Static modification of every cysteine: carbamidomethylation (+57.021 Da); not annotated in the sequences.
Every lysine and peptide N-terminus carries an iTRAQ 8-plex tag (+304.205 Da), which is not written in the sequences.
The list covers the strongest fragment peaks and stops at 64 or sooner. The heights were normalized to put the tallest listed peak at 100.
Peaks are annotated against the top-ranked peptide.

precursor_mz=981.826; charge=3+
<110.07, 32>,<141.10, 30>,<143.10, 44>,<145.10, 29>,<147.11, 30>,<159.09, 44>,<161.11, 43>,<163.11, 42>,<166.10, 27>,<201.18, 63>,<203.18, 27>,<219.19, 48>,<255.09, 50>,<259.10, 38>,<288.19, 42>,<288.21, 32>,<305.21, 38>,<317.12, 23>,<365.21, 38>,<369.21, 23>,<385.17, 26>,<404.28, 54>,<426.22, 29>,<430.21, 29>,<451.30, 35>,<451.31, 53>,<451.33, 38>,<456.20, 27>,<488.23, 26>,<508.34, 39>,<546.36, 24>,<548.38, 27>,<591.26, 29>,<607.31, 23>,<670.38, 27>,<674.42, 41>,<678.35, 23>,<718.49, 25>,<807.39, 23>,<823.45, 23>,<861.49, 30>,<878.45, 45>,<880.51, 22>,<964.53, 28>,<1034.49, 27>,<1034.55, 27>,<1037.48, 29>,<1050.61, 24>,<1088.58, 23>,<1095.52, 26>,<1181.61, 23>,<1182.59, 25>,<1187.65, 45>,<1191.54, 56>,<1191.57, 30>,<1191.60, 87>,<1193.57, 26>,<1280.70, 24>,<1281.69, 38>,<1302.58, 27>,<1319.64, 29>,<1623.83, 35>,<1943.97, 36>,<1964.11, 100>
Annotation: 288.21 -> y2, 546.36 -> b3, 607.31 -> y5, 674.42 -> b4, 678.35 -> y6, 807.39 -> y7, 878.45 -> y8, 1034.55 -> b8, 1181.61 -> b9, 1191.57 -> y11, 1280.70 -> b10, 1302.58 -> y12-17, 1319.64 -> y12
Match: AGLQSESGFVMNVQPSEAEAGFDLR
Confidence in the match: very likely
Other possibilities: none found
Elemental formula: C120[13C]7H199N34[15N]O43S | Matched intensity: 17% | Source protein: N-acyl-aliphatic-L-amino acid amidohydrolase (Ahy_A10g049332, A0A445B6X6) | Location: 294-318

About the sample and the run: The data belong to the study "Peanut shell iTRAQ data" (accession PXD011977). organism=Arachis hypogaea. The sample: run type: fraction series; material: shell; extract: high-pH reversed-phase peptide fraction; itraq channels: mixed treatment conditions. Protease used: trypsin. Note that the instrument was TripleTOF 5600.